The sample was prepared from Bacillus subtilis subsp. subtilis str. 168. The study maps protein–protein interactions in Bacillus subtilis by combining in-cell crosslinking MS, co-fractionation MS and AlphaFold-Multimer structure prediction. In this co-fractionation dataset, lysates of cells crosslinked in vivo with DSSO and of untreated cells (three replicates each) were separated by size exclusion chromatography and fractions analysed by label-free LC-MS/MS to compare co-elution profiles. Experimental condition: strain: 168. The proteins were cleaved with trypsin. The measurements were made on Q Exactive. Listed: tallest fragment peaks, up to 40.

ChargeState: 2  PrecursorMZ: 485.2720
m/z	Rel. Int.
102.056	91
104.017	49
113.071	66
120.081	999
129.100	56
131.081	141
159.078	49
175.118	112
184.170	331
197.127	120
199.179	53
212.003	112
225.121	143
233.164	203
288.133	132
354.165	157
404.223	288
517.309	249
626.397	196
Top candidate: (pyro)-QIEVIGTAR, probability 99%
Formula: C42H72N12O14 | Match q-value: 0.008 | Taxon: Bacillus subtilis
Matched peaks: 404.223 [y(4)] | 517.309 [y(5)] | 354.165 [b(3)] | 225.121 [b(2)] | 197.127 [a(2)] | 175.118 [y(1)] | 102.056 [imm E]